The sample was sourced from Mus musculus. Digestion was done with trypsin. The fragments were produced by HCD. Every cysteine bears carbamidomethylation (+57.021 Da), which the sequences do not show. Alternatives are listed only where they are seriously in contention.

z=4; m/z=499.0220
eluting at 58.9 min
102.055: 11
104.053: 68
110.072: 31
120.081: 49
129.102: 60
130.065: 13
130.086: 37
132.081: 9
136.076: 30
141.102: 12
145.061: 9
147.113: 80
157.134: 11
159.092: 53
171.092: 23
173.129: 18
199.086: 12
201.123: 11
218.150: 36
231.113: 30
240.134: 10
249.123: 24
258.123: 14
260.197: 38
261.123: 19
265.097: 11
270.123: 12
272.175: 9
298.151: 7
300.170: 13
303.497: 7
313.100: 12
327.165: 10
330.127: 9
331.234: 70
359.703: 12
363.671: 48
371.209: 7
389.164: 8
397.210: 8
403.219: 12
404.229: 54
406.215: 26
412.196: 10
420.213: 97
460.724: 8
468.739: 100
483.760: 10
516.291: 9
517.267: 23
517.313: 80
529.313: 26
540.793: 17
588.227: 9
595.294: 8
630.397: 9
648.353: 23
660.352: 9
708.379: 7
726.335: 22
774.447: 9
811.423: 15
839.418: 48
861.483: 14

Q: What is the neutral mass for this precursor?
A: 1992.059 Da. Working: subtract the proton mass 1.00728 from the m/z, then multiply by 4.

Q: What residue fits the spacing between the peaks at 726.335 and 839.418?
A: The step is 113.083; leucine or isoleucine (L/I) has residue mass 113.084 and matches it.

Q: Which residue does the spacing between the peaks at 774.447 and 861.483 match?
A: The gap comes to 87.036. The residue that fits is serine (S), residue mass 87.032.

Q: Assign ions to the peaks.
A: 147.113 [y1], 218.150 [y2], 404.229 [y3], 517.313 [y4], 630.397 [y5], 774.447 [y7], 861.483 [y8], 726.335 [b6], 363.671 [b6++], 839.418 [b7], 420.213 [b7++], 468.739 [b8++], 517.267 [b9++], 129.102 [y1-H2O], 130.086 [y1-NH3], 201.123 [y2-NH3], 811.423 [a7], 145.061 [int(SG)], 258.123 [int(WA)], 272.175 [int(IW-CO)], 300.170 [int(IW)], 371.209 [int(IWA)], 104.053 [immonium M], 110.072 [immonium H], 159.092 [immonium W]

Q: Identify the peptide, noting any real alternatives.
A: MSHVRDLPPVSGSIIWAK (confident, 99%)

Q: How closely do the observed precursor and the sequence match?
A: The error is -1.3 ppm, given a calculated m/z of 499.0227.

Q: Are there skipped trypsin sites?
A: The peptide has 1, after R5.

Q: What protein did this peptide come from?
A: Cytoplasmic dynein 1 heavy chain 1 (Dync1h1, Q9JHU4), residues 633 to 650.

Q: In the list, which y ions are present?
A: y1, y2, y3, y4, y5, y7 and y8.